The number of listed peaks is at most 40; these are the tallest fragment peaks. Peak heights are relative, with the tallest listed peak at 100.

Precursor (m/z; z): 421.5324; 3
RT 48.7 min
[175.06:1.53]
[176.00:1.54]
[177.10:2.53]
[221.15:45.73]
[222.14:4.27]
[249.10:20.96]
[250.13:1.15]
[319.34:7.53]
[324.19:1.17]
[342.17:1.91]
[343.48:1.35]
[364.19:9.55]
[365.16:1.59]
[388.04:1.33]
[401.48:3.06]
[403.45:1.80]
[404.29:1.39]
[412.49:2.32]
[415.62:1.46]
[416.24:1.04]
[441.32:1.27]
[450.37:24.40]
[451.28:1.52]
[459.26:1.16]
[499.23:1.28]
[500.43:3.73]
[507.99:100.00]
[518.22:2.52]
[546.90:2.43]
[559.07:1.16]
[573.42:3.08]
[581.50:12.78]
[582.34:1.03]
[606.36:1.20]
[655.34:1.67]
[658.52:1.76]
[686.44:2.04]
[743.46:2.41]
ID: TFDPFHDIDR
Confidence: near certain
Error: +2.1 ppm
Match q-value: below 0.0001
Measured neutral mass: 1261.575 Da
Fragment assignments: 221.15 = a2, 249.10 = b2, 319.34 = y5-H2O^2+, 364.19 = b3, 365.16 = b3 iso1, 450.37 = y7^2+, 507.99 = y8^2+, 518.22 = y4, 581.50 = y9^2+, 655.34 = y5

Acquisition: Organism: Cutibacterium granulosum DSM 20700. Proteins were digested with trypsin. The instrument in this experiment was Orbitrap Fusion Lumos; ions were fragmented by CID. MS2 resolution: low (0.5 m/z tolerance).